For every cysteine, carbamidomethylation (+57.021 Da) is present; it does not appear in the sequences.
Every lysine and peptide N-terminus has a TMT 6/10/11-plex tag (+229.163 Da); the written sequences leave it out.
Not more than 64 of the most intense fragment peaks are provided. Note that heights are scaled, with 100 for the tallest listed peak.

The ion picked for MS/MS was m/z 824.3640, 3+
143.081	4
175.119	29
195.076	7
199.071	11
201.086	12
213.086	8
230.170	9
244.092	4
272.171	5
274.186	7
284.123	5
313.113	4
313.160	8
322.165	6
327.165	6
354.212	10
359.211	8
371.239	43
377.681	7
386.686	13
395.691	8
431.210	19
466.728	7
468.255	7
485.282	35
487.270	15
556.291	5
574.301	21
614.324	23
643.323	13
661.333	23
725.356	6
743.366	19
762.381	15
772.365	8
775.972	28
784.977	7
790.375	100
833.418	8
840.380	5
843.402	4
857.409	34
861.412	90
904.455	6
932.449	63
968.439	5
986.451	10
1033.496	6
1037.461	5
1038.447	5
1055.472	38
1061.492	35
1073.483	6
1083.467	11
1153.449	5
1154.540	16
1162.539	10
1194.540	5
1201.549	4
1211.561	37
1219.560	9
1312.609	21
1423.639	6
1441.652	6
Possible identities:
1) EQSSEAAETGVS[+79.9663]ENEENPVR 99%
Mods: phosphorylation on S12
Molecular formula: C93[13C]4H157N27[15N]O45P
Theoretical neutral mass: 2470.0700 Da
Mass error: +0.1 ppm
Explained intensity: 82%
Bonds covered: 19 of 19
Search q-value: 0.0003
Species: Homo sapiens
Peak annotations: {"143.081": "internal-AA", "175.119": "y1", "201.086": "internal-EA", "230.170": "tag ion", "244.092": "internal-EN", "274.186": "y2", "354.212": "y3-NH3", "359.211": "b1", "371.239": "y3", "468.255": "y4-NH3", "485.282": "y4", "487.270": "b2", "556.291": "b3-H2O", "574.301": "b3", "614.324": "y5", "643.323": "b4-H2O", "661.333": "b4", "725.356": "y6-H2O", "743.366": "y6", "762.381": "a5", "772.365": "b5-H2O", "790.375": "b5", "833.418": "a6", "840.380": "y7-NH3", "843.402": "b6-H2O", "857.409": "y7", "861.412": "b6", "904.455": "a7", "932.449": "b7", "968.439": "y8-H2O", "986.451": "y8", "1033.496": "a8", "1055.472": "y9-H3PO4", "1061.492": "b8", "1153.449": "y9", "1154.540": "y10-H3PO4", "1162.539": "b9", "1201.549": "b10-H2O", "1211.561": "y11-H3PO4", "1219.560": "b10", "1312.609": "y12-H3PO4", "1441.652": "y13-H3PO4"}

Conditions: The sample analysed here came from Homo sapiens. Experimental condition: material: cells; medium: IMDM with GlutaMAX and 10% fetal bovine serum; extract: pSer/pThr phosphopeptides (Ti4+-IMAC). Digest: trypsin. Acquired on Q Exactive Plus with HCD.